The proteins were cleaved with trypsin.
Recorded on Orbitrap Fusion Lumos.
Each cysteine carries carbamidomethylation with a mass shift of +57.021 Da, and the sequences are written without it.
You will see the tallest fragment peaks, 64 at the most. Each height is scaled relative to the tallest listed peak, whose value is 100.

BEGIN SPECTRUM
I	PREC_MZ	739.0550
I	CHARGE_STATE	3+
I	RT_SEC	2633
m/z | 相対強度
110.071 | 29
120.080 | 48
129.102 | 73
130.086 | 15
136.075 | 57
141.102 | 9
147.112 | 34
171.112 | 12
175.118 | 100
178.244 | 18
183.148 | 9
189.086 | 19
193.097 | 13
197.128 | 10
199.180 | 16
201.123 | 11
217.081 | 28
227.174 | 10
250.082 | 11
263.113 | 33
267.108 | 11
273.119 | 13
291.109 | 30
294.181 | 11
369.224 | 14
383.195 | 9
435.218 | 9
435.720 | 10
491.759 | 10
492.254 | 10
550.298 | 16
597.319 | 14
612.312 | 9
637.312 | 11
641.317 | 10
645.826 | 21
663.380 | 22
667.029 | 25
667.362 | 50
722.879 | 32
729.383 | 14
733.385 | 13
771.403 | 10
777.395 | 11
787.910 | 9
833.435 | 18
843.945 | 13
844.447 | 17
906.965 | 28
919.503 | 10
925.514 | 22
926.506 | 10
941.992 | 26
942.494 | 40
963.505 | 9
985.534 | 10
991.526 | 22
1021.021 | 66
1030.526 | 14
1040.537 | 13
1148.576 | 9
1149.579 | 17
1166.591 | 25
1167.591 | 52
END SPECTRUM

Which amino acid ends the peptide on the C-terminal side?
Arginine (R)

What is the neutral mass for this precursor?
The m/z less the proton mass (1.00728), all multiplied by 3, is 2214.143 Da.

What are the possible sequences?
1) SEVGRIEFTRDYVLFIDR - 0.99

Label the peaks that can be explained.
y1+ 175.118; b17++ 1021.021; immonium Y 136.075; y16+++ isotope 667.362; immonium F 120.080; y15-NH3++ isotope 942.494; y11++ 722.879; b15++ 906.965; b2+ 217.081; y15-NH3++ 941.992; y16+++ 667.029; y7+ 925.514; y16-NH3++ 991.526; y5+ 663.380; b11++ 645.826; a2+ 189.086; b14++ 833.435; y13++ isotope 844.447; y4+ 550.298; p-NH3+++ 733.385; y8+ 1040.537; y2-NH3+ 273.119; y13++ 843.945; b11-NH3++ 637.312; b7+ 771.403; b16++ 963.505